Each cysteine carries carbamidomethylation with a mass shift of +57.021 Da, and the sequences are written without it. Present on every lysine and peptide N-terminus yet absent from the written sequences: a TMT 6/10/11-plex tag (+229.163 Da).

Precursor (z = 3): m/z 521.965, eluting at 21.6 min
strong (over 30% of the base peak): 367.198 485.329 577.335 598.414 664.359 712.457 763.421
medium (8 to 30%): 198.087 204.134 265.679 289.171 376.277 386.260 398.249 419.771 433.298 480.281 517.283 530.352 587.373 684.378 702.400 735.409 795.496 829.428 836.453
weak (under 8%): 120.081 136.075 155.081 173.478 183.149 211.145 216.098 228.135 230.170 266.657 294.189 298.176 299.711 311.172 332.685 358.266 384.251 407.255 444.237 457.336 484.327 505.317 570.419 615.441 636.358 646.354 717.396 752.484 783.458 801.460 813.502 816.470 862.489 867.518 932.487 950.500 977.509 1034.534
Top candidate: ATDFVVDGPGK
ID confidence: very high
Next best: none
PTMs: only the fixed ones; Elemental formula: C65[13C]8H116N14[15N]2O21; Calculated monoisotopic mass: 1562.8710 Da; Bond coverage: 7 of 10; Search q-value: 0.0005; Protein's organism: Chlamydomonas reinhardtii; Measured neutral mass: 1562.873 Da
Fragment annotation: 120.081 is F immonium | 230.170 is tag ion | 265.679 is y3++ | 294.189 is y4++ | 358.266 is y1-H2O+ | 376.277 is y1+ | 433.298 is y2+ | 517.283 is b3+ | 530.352 is y3+ | 587.373 is y4+ | 702.400 is y5+ | 763.421 is b5+ | 783.458 is y6-H2O+ | 862.489 is b6+ | 977.509 is b7+ | 1034.534 is b8+

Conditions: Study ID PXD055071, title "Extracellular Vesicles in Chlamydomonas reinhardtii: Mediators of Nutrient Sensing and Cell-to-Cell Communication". Sample from Chlamydomonas reinhardtii. Proteolytic enzyme: trypsin. The instrument in this experiment was Orbitrap Fusion; ions were fragmented by HCD.